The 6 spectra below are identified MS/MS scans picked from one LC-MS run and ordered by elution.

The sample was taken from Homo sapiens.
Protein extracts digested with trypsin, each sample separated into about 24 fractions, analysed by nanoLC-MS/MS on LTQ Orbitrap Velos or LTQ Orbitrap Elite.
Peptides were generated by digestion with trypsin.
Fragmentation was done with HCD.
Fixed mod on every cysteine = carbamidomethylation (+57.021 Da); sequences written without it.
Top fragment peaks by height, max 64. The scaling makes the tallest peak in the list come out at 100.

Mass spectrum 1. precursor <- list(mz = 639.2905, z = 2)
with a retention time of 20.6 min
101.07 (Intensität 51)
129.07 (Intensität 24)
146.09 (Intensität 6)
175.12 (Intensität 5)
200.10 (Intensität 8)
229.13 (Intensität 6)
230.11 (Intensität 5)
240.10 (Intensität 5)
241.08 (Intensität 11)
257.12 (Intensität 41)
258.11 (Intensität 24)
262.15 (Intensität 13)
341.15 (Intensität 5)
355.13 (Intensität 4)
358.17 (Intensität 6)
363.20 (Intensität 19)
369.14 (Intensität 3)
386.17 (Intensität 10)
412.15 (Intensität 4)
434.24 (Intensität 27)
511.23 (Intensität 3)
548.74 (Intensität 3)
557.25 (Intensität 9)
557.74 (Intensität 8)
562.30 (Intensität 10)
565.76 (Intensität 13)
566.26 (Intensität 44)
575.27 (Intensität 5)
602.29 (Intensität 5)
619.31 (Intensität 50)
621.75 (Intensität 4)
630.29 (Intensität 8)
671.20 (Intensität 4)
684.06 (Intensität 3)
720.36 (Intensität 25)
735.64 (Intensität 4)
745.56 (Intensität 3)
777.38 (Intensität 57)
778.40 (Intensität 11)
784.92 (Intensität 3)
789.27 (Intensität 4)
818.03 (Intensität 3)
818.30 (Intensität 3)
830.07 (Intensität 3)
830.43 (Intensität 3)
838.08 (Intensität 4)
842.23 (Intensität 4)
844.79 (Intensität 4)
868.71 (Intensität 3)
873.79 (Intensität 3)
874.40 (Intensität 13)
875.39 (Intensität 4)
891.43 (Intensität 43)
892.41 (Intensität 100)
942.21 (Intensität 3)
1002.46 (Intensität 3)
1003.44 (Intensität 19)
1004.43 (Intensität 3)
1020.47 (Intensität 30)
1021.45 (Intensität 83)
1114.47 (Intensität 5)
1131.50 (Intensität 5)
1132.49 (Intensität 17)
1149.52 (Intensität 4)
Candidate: GAQEN[+0.9840]GTGQATSR
Posterior probability: 0.99
PTMs: deamidation on N5 | Backbone bonds with an ion: 11 of 12 | Source protein: Hematopoietic progenitor cell antigen CD34 (CD34, P28906) | Order not fixed by the main ion series: G1-A2
Peak assignments:
  101.07 a(2)
  129.07 b(2)
  175.12 y(1)
  200.10 internal-AQ
  229.13 a(3)
  230.11 internal-QE-CO
  240.10 b(3)-NH3
  257.12 b(3)
  258.11 internal-QE
  262.15 y(2)
  358.17 a(4)
  363.20 y(3)
  369.14 b(4)-NH3
  386.17 b(4)
  434.24 y(4)
  511.23 y(10)++
  562.30 y(5)
  566.26 y(11)-H2O++
  602.29 y(6)-NH3
  619.31 y(6)
  630.29 p-H2O++
  720.36 y(7)
  777.38 y(8)
  874.40 y(9)-H2O
  875.39 y(9)-NH3
  892.41 y(9)
  1003.44 y(10)-H2O
  1004.43 y(10)-NH3
  1021.45 y(10)
  1131.50 y(11)-H2O
  1132.49 y(11)-NH3
  1149.52 y(11)

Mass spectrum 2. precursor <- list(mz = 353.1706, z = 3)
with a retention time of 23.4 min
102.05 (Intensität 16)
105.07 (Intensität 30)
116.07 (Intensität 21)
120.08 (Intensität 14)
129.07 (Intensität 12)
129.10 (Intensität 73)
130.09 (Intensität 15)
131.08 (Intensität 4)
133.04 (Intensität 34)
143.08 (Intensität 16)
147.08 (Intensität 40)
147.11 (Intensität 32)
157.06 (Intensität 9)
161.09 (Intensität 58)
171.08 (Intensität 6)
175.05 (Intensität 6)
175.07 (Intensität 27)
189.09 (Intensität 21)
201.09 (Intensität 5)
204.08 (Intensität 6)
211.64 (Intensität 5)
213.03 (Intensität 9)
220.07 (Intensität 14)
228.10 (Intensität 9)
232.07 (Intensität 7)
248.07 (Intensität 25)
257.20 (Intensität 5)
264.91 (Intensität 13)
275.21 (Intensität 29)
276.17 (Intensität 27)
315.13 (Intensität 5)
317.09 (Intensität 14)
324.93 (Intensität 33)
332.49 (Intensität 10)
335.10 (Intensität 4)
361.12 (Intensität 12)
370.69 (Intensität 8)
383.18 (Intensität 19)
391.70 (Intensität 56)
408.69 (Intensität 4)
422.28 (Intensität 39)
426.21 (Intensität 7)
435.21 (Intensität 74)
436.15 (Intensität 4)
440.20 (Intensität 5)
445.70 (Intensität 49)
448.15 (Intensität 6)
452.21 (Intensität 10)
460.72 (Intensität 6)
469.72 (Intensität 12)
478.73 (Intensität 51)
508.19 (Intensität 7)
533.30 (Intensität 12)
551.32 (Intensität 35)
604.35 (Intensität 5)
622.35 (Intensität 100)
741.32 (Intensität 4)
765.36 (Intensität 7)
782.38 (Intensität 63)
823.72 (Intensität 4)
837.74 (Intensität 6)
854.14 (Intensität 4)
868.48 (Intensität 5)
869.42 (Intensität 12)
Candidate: TSSCAEFKK
Posterior probability: 0.99
PTMs: only the fixed ones | Backbone bonds with an ion: 8 of 8 | Source protein: Hematopoietic progenitor cell antigen CD34 (CD34, P28906) | Order not fixed by the main ion series: none
Peak assignments:
  102.05 E immonium
  120.08 F immonium
  129.10 y(1)-H2O
  130.09 y(1)-NH3
  133.04 C(cam) immonium
  147.08 internal-SS-CO
  147.11 y(1)
  157.06 internal-SS-H2O
  161.09 a(2)
  171.08 b(2)-H2O
  175.07 internal-SS
  189.09 b(2)
  201.09 internal-AE
  204.08 internal-CA-CO
  211.64 y(3)++
  220.07 internal-SC-CO
  232.07 internal-CA
  248.07 internal-SC
  257.20 y(2)-H2O
  275.21 y(2)
  276.17 internal-FK
  317.09 internal-SSC-H2O
  335.10 internal-SSC
  361.12 internal-CAE
  383.18 y(6)-NH3++
  391.70 y(6)++
  422.28 y(3)
  426.21 y(7)-H2O++
  435.21 y(7)++
  436.15 b(4)
  448.15 internal-SCAE
  469.72 y(8)-H2O++
  478.73 y(8)++
  508.19 internal-CAEF
  533.30 y(4)-H2O
  551.32 y(4)
  604.35 y(5)-H2O
  622.35 y(5)
  765.36 y(6)-NH3
  782.38 y(6)
  869.42 y(7)

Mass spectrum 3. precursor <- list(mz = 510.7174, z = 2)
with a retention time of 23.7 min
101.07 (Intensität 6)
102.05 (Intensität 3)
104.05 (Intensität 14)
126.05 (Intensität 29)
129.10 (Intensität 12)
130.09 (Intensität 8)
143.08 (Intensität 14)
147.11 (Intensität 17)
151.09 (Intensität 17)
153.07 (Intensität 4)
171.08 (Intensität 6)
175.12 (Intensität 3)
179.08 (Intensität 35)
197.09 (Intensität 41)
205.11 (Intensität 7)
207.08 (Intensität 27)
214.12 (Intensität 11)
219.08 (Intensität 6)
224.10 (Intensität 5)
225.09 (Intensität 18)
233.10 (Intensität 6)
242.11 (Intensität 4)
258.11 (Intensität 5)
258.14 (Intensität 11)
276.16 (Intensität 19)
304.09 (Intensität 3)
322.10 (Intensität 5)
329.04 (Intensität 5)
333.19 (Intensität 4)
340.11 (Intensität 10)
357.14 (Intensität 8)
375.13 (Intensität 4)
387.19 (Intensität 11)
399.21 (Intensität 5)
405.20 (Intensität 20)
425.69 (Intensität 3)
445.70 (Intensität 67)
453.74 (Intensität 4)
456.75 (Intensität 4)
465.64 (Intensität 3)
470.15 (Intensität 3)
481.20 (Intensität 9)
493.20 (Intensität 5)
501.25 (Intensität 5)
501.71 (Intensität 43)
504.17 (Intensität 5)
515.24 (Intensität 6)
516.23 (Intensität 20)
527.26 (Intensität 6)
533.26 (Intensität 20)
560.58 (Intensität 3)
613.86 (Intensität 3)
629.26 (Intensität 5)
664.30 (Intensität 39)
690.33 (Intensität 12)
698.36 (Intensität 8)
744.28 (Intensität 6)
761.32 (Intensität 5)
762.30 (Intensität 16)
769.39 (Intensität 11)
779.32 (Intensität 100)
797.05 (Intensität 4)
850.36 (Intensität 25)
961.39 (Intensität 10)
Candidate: [+42.0106]-QADMQEEK
Posterior probability: 0.99
PTMs: acetylation on the N-terminus | Backbone bonds with an ion: 7 of 7 | Source protein: Puromycin-sensitive aminopeptidase (NPEPPS, P55786) | Order not fixed by the main ion series: none
Peak assignments:
  101.07 Q immonium
  102.05 E immonium
  104.05 M immonium
  129.10 y(1)-H2O
  130.09 y(1)-NH3
  143.08 a(1)
  147.11 y(1)
  171.08 b(1)
  214.12 a(2)
  224.10 b(2)-H2O
  225.09 b(2)-NH3
  242.11 b(2)
  258.11 internal-QE
  258.14 y(2)-H2O
  276.16 y(2)
  340.11 b(3)-NH3
  357.14 b(3)
  375.13 internal-DMQ
  387.19 y(3)-H2O
  405.20 y(3)
  501.71 p-H2O++
  504.17 internal-DMQE
  515.24 y(4)-H2O
  516.23 y(4)-NH3
  533.26 y(4)
  664.30 y(5)
  761.32 y(6)-H2O
  762.30 y(6)-NH3
  779.32 y(6)
  850.36 y(7)

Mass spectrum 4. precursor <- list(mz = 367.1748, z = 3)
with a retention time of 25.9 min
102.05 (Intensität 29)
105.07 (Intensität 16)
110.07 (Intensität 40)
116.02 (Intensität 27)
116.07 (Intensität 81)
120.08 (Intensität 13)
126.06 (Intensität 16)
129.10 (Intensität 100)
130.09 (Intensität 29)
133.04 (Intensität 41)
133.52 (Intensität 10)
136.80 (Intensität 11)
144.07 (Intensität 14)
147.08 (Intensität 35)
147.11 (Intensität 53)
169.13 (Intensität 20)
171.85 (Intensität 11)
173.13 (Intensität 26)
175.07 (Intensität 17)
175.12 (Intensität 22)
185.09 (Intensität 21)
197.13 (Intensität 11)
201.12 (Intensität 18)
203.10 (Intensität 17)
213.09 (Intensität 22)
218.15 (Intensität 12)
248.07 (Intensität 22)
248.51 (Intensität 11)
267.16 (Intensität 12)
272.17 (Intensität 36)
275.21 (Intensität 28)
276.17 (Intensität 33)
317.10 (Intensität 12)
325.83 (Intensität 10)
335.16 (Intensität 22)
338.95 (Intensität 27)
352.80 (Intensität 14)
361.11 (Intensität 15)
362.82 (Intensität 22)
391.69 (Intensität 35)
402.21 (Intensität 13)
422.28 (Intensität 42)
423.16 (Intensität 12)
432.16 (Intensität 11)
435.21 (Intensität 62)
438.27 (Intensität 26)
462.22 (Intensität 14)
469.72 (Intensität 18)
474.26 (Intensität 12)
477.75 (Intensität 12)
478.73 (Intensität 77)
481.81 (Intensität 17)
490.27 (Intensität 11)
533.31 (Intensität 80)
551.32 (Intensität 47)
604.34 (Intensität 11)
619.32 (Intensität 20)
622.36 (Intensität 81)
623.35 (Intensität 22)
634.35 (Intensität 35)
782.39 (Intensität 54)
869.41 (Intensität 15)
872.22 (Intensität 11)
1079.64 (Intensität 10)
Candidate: [+42.0106]-TSSCAEFKK
Posterior probability: 0.99
PTMs: acetylation on the N-terminus | Backbone bonds with an ion: 8 of 8 | Source protein: Hematopoietic progenitor cell antigen CD34 (CD34, P28906) | Order not fixed by the main ion series: none
Peak assignments:
  102.05 E immonium
  116.07 a(1)
  120.08 F immonium
  129.10 y(1)-H2O
  130.09 y(1)-NH3
  133.04 C(cam) immonium
  144.07 b(1)
  147.08 internal-SS-CO
  147.11 y(1)
  175.07 internal-SS
  203.10 a(2)
  213.09 b(2)-H2O
  248.07 internal-SC
  267.16 y(4)-H2O++
  275.21 y(2)
  391.69 y(6)++
  422.28 y(3)
  435.21 y(7)++
  469.72 y(8)-H2O++
  478.73 y(8)++
  533.31 y(4)-H2O
  551.32 y(4)
  604.34 y(5)-H2O
  622.36 y(5)
  782.39 y(6)
  869.41 y(7)

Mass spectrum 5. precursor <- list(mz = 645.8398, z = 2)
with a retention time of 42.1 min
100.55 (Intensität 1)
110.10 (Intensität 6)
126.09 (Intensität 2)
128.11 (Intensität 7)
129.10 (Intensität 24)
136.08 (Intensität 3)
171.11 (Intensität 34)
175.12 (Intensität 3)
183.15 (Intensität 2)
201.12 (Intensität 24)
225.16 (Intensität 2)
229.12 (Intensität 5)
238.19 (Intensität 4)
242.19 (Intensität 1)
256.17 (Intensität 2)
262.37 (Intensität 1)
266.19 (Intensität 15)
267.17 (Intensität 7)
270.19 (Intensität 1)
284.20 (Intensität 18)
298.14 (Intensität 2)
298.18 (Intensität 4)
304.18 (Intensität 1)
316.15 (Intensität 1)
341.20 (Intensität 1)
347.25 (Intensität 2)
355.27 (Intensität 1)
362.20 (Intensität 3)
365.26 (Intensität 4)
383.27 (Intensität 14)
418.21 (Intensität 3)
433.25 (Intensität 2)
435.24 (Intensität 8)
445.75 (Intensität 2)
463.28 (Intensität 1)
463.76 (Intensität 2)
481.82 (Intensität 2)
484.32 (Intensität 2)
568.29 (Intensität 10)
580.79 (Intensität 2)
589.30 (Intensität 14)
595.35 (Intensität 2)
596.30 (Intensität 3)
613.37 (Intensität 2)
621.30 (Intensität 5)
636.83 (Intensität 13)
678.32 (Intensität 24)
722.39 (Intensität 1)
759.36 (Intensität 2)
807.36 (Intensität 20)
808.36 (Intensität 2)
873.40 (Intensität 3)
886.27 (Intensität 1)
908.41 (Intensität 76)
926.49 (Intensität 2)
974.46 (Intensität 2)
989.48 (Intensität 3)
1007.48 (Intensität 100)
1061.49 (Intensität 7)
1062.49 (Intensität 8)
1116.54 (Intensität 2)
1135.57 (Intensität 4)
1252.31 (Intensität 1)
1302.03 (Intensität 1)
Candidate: [+42.0106]-LKVTEGGEPYR
Posterior probability: 0.99
PTMs: acetylation on the N-terminus | Backbone bonds with an ion: 8 of 10 | Source protein: Neutral alpha-glucosidase AB (GANAB, Q14697) | Order not fixed by the main ion series: G7-E8, P9-Y10
Peak assignments:
  128.11 a(1)
  136.08 Y immonium
  175.12 y(1)
  201.12 internal-VT
  266.19 b(2)-H2O
  267.17 b(2)-NH3
  284.20 b(2)
  298.18 b(5)-H2O++
  355.27 a(3)
  365.26 b(3)-H2O
  383.27 b(3)
  418.21 y(3)-NH3
  435.24 y(3)
  484.32 b(4)
  568.29 y(10)++
  595.35 b(5)-H2O
  621.30 y(5)
  636.83 p-H2O++
  678.32 y(6)
  807.36 y(7)
  908.41 y(8)
  989.48 y(9)-H2O
  1007.48 y(9)
  1135.57 y(10)

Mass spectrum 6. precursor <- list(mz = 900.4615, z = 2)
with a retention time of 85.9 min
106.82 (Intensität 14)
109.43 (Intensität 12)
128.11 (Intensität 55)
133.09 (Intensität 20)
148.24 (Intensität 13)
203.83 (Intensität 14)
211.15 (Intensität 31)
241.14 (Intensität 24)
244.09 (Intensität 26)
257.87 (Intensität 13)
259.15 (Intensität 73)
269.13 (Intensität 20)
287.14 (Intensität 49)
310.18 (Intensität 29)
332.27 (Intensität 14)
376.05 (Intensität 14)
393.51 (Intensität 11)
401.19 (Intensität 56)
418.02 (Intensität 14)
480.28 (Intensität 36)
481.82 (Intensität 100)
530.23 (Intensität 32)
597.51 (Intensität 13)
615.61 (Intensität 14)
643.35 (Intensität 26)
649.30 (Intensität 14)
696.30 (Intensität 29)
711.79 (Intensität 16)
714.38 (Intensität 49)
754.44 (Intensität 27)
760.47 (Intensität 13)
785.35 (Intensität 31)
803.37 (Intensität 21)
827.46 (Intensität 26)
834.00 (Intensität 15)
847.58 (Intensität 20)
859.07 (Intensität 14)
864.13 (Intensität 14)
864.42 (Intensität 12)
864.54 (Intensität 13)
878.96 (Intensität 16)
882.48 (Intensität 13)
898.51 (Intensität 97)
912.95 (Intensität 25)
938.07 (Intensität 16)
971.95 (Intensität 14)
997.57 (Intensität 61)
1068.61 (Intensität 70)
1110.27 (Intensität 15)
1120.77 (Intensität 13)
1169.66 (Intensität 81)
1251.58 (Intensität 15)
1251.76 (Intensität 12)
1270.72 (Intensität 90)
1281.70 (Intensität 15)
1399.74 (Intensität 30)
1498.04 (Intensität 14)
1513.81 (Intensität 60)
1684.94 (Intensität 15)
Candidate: [+42.0106]-LMNETTAVALAYGIYK
Posterior probability: 0.99
PTMs: acetylation on the N-terminus | Backbone bonds with an ion: 12 of 15 | Order not fixed by the main ion series: L1-M2, G13-I14, Y15-K16
Peak assignments:
  128.11 a(1)
  244.09 internal-NE
  259.15 a(2)
  269.13 b(2)-H2O
  287.14 b(2)
  310.18 y(2)
  401.19 b(3)
  480.28 y(4)
  530.23 b(4)
  643.35 y(5)
  714.38 y(6)
  785.35 b(7)-H2O
  803.37 b(7)
  827.46 y(7)
  898.51 y(8)
  997.57 y(9)
  1068.61 y(10)
  1169.66 y(11)
  1270.72 y(12)
  1399.74 y(13)
  1513.81 y(14)